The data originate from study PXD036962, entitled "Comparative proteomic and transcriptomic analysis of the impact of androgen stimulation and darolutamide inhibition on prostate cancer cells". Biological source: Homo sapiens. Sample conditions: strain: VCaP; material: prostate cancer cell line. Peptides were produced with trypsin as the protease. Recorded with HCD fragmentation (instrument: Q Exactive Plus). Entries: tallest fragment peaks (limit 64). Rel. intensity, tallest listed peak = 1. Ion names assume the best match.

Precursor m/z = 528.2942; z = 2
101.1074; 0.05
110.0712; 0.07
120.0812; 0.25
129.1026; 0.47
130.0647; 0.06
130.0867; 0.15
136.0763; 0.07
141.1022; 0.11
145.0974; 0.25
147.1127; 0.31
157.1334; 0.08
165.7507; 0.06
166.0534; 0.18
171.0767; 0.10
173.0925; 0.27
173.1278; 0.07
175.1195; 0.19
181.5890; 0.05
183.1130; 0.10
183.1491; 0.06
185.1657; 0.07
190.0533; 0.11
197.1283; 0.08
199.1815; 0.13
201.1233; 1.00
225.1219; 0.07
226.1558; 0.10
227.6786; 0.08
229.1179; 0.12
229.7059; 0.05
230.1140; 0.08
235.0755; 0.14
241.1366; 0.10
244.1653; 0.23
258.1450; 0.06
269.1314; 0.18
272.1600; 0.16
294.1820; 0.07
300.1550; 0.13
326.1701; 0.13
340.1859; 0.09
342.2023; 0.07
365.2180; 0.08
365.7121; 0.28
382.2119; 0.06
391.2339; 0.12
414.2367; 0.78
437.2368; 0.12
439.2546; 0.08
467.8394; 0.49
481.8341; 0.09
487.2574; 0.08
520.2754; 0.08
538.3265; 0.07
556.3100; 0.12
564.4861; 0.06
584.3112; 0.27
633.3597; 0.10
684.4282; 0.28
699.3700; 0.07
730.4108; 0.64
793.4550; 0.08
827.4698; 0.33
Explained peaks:
- 147.11: y1 +K
- 244.17: y2 +P
- 391.23: y3 +F
- 520.28: y4 +E
- 633.36: y5 +L
- 730.41: y6 +P
- 365.71: y6^2+
- 827.47: y7 +P
- 414.24: y7^2+
- 229.12: b2 +DI
- 326.17: b3 +P
- 129.10: y1-H2O
- 130.09: y1-NH3
- 226.16: y2-H2O
- 201.12: a2
- 340.19: int. PLE
- 437.24: int. PPLE
- 487.26: int. PLEF
- 584.31: int. PPLEF
- 101.11: immonium K
- 120.08: immonium F
Suggested sequence: DIPPLEFPK [high]
PTMs: none | Error: +3.7 ppm | Bonds covered: 7 of 8 | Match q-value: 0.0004 | Protein: Nucleosome-remodeling factor subunit BPTF (BPTF, Q12830) | Position in protein: 223-231 | Protein's organism: Homo sapiens | Measured neutral mass: 1054.574 Da | Stretches of unproven order: D1-I2